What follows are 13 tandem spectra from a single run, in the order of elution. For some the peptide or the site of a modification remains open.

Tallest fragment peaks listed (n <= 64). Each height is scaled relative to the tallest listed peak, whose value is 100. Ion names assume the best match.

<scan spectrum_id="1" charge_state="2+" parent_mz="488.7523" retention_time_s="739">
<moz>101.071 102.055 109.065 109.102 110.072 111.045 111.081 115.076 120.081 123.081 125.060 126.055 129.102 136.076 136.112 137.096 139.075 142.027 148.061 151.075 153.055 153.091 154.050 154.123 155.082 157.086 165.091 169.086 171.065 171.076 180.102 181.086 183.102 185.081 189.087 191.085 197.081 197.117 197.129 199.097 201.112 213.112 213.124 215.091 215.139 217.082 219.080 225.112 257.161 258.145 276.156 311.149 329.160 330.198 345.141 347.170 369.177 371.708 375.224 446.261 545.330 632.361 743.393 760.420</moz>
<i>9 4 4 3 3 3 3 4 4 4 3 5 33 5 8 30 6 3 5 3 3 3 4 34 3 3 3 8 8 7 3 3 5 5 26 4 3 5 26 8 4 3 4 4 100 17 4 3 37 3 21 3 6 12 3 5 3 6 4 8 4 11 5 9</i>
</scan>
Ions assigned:
y1	148.061
y2	276.156
y3	375.224
y4	446.261
y5	545.330
y6	632.361
y7	760.420
b2	217.082
b3	345.141
y2-H2O	258.145
y7-NH3	743.393
y7-H2O^2+	371.708
a2	189.087
immonium Q	101.071
immonium E	102.055
Proposed peptide: SEQSVAVKE (99%)
Chemical formula: C40H69N11O17; Calculated monoisotopic mass: 975.4873 Da; Intensity explained: 23%

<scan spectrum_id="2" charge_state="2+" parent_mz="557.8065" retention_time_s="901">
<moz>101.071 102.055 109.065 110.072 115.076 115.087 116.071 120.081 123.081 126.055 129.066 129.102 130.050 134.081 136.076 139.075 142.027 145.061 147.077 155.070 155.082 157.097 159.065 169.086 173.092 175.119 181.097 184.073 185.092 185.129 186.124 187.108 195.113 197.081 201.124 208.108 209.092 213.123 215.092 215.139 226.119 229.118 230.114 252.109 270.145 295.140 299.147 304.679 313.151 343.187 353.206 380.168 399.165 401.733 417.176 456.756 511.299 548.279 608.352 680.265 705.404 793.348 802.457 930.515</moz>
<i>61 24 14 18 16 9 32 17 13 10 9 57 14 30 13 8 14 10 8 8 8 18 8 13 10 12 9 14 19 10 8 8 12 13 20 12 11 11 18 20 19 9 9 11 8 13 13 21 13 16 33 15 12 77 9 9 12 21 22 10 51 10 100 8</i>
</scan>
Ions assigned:
y1	175.119
y5	511.299
y6	608.352
y6^2+	304.679
y7	705.404
y7^2+	353.206
y8	802.457
y8^2+	401.733
y9	930.515
b2	185.092
b3	313.151
b3-H2O	295.140
a2	157.097
immonium Q	101.071
Proposed peptide: SPQPPPPAPAR (98%)
Chemical formula: C50H79N15O14; Calculated monoisotopic mass: 1113.5931 Da; Intensity explained: 39%

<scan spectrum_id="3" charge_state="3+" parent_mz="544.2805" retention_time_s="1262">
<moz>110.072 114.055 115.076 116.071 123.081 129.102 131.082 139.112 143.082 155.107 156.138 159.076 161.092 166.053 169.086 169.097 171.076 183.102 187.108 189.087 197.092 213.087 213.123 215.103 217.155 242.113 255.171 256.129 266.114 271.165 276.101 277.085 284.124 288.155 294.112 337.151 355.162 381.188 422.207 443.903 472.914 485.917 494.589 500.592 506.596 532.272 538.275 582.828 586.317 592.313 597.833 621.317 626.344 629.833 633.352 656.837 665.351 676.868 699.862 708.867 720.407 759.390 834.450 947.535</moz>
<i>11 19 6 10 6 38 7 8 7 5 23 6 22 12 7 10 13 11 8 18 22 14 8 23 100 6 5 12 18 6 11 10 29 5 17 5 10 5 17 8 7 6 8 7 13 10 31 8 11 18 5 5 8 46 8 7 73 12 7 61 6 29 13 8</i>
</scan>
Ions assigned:
y1	166.053
y2	294.112
y3	422.207
y5	592.313
y6	720.407
y7	834.450
y8	947.535
y10^2+	586.317
y11^2+	629.833
y12^2+	665.351
y12^3+	443.903
y13^2+	708.867
y13^3+	472.914
y14^2+	759.390
y14^3+	506.596
b1	114.055
b2	215.103
y2-H2O	276.101
y2-NH3	277.085
y11-CH4SO^2+	597.833
y11-NH3^2+	621.317
y12-CH4SO^2+	633.352
y12-NH3^2+	656.837
y13-CH4SO^2+	676.868
y13-H2O^2+	699.862
b2-H2O	197.092
b3-H2O	284.124
b4-H2O	355.162
a2	187.108
prec-H2O^3+	538.275
int(SA-CO)	131.082
int(SA)	159.076
int(TS-CO)	161.092
int(TS-H2O)	171.076
int(TS)	189.087
immonium H	110.072
Proposed peptide: [Acetyl]-ATSASSHLNKGIKQM[Oxidation] (99%)
Chemical formula: C67H115N21O24S; Calculated monoisotopic mass: 1629.8145 Da; Intensity explained: 63%

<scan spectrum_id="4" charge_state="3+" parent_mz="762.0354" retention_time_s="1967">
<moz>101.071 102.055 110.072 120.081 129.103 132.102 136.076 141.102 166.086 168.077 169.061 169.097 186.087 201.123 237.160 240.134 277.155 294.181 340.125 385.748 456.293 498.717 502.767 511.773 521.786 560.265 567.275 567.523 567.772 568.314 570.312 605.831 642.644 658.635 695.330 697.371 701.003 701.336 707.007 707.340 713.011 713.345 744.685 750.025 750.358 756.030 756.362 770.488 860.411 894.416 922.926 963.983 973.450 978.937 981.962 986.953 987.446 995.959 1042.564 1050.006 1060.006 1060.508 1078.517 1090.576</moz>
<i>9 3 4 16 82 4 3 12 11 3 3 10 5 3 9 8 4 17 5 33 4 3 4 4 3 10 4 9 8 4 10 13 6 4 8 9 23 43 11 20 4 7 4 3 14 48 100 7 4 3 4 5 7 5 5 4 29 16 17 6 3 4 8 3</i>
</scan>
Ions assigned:
y1	166.086
y2	294.181
y17^2+	963.983
y19^2+	1050.006
y20^2+	1078.517
b2	186.087
b19^2+	995.959
b20^2+	1060.006
y2-NH3	277.155
b2-H2O	168.077
b2-NH3	169.061
b4-H2O	340.125
b9-NH3^2+	498.717
b17-NH3^2+	894.416
b18-NH3^2+	922.926
b19-H2O^2+	986.953
b19-NH3^2+	987.446
a1	101.071
prec-H2O^3+	756.030
prec-NH3^3+	756.362
int(SI)	201.123
immonium E	102.055
immonium H	110.072
immonium F	120.081
immonium Y	136.076
b20^2+ isotope	1060.508
Proposed peptide: QGGDFTRHNGTGGRSIYGEKF (90%)
Chemical formula: C98H146N32O32; Calculated monoisotopic mass: 2283.0781 Da; Intensity explained: 42%

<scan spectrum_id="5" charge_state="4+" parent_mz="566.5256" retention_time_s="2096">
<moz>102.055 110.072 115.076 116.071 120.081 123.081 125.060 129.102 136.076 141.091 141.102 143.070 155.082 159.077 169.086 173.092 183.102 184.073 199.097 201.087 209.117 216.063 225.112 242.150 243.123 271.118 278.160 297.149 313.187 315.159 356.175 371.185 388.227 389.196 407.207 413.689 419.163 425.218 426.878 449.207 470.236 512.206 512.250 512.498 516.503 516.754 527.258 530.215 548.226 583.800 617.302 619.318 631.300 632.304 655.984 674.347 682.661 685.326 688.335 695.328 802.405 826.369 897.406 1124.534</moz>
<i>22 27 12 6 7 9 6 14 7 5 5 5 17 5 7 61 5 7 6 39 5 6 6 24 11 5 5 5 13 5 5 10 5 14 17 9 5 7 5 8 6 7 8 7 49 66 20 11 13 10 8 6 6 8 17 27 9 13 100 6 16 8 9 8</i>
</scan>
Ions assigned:
y6	674.347
y7	802.405
y8^2+	470.236
y10^2+	527.258
y11^2+	583.800
y12^2+	619.318
y18^3+	632.304
y19^3+	655.984
y20^3+	688.335
y20^4+	516.503
b2	201.087
b7^2+	356.175
a2	173.092
int(ALG)	242.150
immonium E	102.055
immonium H	110.072
y20^4+ isotope	516.754
Proposed peptide: AEPAERGAEDALGGHQGALERE (90%)
Chemical formula: C92H147N31O36; Calculated monoisotopic mass: 2262.0625 Da; Intensity explained: 57%

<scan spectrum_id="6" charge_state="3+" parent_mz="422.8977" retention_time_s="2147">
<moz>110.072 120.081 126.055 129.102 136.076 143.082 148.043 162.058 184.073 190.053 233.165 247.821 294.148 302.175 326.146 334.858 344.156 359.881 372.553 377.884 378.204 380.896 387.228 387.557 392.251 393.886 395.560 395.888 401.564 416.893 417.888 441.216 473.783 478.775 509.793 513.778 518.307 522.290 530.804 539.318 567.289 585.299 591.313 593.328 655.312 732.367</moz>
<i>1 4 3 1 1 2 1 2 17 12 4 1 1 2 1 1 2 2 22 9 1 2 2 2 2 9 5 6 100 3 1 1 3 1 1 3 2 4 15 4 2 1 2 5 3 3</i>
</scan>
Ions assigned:
y8^2+	539.318
y8^3+	359.881
b1	190.053
y6-NH3^2+	392.251
y7-NH3^2+	473.783
y8-NH3^2+	530.804
a1	162.058
prec-CH4SO^3+	401.564
prec-H2O^3+	416.893
immonium Y	136.076
Proposed peptide: [Acetyl]-M[Oxidation]NYLRRRLS (60%); else something unlisted (40%)

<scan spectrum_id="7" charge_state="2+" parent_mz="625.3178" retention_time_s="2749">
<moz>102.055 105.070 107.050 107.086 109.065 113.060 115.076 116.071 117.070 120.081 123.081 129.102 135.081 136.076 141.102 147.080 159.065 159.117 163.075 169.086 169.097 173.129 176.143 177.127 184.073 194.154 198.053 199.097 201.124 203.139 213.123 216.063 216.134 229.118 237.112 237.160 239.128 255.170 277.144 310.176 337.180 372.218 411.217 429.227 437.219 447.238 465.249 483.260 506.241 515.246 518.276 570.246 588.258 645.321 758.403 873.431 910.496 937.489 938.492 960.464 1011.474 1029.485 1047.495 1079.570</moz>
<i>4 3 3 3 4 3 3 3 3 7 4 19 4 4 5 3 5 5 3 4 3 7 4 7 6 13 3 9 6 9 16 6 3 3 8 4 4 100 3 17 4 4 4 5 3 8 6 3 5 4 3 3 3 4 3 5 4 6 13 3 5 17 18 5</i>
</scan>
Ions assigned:
y2	203.139
b2	216.134
b7	645.321
b8	758.403
b9	873.431
b9^2+	437.219
b10	960.464
b11	1047.495
b11-H2O	1029.485
b11-H2O^2+	515.246
Proposed peptide: SKGLGSDLDSSLA (95%)
Chemical formula: C51H88N14O22; Calculated monoisotopic mass: 1248.6198 Da; Intensity explained: 15%

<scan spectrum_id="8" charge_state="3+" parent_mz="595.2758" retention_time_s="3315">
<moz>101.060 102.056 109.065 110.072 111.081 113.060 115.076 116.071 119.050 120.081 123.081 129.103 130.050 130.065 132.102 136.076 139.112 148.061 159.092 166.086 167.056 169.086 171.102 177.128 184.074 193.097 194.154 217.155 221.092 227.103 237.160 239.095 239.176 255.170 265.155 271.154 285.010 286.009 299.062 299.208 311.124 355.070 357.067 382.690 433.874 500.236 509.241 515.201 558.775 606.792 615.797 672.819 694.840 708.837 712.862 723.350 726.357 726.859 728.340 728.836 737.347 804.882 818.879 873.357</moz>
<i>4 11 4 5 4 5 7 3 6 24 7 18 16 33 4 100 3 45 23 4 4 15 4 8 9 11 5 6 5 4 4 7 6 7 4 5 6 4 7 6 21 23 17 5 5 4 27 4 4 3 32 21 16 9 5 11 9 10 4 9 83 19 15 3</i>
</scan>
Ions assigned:
y1	148.061
y2	311.124
b8^2+	509.241
b9^2+	558.775
b10^2+	615.797
b11^2+	708.837
b12^2+	737.347
b13^2+	818.879
y1-H2O	130.050
b8-H2O^2+	500.236
b10-H2O^2+	606.792
b12-H2O^2+	728.340
b12-NH3^2+	728.836
a1	102.056
int(GY-CO)	193.097
int(GY)	221.092
immonium F	120.081
immonium Y	136.076
immonium W	159.092
Proposed peptide: ERRPFSEDVNWGYE (90%)
Chemical formula: C79H110N22O26; Calculated monoisotopic mass: 1782.7962 Da; Intensity explained: 55%

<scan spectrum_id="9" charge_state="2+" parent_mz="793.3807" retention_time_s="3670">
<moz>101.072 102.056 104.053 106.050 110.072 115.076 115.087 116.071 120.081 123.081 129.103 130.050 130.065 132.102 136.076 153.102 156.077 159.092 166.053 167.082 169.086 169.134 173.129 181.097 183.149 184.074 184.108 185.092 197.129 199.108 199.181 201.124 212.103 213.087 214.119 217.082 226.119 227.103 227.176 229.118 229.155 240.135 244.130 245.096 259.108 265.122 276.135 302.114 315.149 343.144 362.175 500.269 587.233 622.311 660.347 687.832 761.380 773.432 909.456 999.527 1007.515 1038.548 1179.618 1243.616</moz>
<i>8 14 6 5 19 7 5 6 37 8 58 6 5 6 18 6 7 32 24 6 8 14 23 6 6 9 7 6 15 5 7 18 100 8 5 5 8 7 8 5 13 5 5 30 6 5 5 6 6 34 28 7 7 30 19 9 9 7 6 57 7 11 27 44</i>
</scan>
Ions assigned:
y6	660.347
y7	773.432
y9	999.527
y9^2+	500.269
y11	1243.616
y11^2+	622.311
y12^2+	687.832
b2	212.103
b3	343.144
b5	587.233
y11-CH4SO	1179.618
a2	184.108
a3	315.149
prec-CH4SO^2+	761.380
immonium E	102.056
immonium M	104.053
immonium Y	136.076
Proposed peptide: PNMPM[Oxidation]PELPRPYGA (90%)
Chemical formula: C70H108N18O20S2; Calculated monoisotopic mass: 1584.7429 Da; Intensity explained: 43%

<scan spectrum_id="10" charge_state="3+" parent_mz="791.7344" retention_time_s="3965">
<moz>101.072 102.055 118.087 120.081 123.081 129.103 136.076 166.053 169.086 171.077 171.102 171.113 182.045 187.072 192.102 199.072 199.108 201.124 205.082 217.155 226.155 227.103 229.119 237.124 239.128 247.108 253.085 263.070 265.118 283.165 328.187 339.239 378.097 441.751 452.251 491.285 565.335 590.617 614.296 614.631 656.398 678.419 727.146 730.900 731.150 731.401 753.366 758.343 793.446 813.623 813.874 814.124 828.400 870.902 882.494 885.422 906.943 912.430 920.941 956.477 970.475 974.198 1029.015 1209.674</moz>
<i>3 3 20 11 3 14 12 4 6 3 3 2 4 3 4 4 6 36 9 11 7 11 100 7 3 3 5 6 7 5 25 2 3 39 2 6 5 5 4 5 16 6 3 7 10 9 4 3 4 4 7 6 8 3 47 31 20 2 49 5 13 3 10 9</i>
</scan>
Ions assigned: no ion series assigned
Proposed peptide: unidentified

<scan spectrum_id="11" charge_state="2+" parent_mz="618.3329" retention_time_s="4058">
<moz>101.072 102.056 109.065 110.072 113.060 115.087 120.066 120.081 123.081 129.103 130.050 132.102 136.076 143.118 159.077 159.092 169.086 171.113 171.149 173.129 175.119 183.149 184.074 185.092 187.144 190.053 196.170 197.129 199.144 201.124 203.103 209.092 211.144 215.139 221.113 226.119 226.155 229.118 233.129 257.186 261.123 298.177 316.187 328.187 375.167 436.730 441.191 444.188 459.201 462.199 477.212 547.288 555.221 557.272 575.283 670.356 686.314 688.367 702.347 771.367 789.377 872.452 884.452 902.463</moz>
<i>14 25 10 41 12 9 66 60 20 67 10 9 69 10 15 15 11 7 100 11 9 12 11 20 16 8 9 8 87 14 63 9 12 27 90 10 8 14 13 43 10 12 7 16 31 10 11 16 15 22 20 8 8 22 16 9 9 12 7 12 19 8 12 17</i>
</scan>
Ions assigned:
y1	120.066
y2	221.113
b2	199.144
b3	328.187
b6	702.347
b7	789.377
b8	902.463
y1-H2O	102.056
y2-H2O	203.103
y3-H2O	316.187
b7-H2O	771.367
b8-H2O	884.452
a2	171.149
int(SI-CO)	173.129
int(LT-CO)	187.144
int(LT-H2O)	197.129
int(SI)	201.124
int(LT)	215.139
int(VE)	229.118
int(PY-CO)	233.129
int(PY)	261.123
int(PYN)	375.167
int(PYNS)	462.199
int(PYNSI)	575.283
int(PYNSIL)	688.367
immonium Y	136.076
Proposed peptide: VVEPYNSILTT (98%)
Chemical formula: C56H90N12O19; Calculated monoisotopic mass: 1234.6445 Da; Intensity explained: 56%

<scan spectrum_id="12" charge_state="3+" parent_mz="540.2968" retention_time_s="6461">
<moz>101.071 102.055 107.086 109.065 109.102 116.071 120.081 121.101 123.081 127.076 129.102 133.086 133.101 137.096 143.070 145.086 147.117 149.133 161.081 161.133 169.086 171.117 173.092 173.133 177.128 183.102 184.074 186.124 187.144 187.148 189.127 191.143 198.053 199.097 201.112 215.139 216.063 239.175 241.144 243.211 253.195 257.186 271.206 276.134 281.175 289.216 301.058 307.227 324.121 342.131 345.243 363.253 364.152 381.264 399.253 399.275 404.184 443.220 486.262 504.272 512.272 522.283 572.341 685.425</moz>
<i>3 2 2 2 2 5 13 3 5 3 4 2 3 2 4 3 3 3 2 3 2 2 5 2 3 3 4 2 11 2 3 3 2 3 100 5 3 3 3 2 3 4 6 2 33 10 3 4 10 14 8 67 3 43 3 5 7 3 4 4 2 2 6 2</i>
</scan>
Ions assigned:
y1	116.071
y2	173.092
y6	572.341
y7	685.425
b2	215.139
b5-H2O	512.272
a2	187.144
immonium Q	101.071
immonium E	102.055
immonium F	120.081
Proposed peptide: TLESVFQELGKLTGP (90%)
Chemical formula: C73H119N17O24; Calculated monoisotopic mass: 1617.8614 Da; Intensity explained: 12%

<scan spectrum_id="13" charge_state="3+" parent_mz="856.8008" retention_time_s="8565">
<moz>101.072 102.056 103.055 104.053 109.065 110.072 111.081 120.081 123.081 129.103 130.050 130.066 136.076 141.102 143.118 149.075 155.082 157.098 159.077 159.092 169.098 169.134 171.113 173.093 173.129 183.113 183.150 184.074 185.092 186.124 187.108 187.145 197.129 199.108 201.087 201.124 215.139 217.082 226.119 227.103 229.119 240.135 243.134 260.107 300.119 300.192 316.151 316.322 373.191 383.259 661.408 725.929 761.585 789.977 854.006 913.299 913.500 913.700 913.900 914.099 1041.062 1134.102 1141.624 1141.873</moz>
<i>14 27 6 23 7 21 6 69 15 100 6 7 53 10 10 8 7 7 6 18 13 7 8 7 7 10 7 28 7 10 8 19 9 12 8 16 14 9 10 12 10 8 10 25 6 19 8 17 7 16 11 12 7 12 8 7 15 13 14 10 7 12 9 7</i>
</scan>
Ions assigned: no ion series assigned
Proposed peptide: unidentified

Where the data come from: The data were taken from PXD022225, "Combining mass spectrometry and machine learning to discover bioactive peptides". Organism: Mus musculus. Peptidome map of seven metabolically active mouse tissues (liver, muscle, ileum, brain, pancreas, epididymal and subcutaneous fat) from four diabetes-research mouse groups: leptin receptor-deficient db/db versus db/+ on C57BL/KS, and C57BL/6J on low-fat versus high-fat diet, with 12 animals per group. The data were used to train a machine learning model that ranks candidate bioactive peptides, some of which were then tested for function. The sample: material: brain; strain: C57BL/KS; genotype: Lepr db/+; health: lean control; time: age 15 weeks. No enzymatic digestion preceded the measurement of these peptides. Ion dissociation was performed by HCD.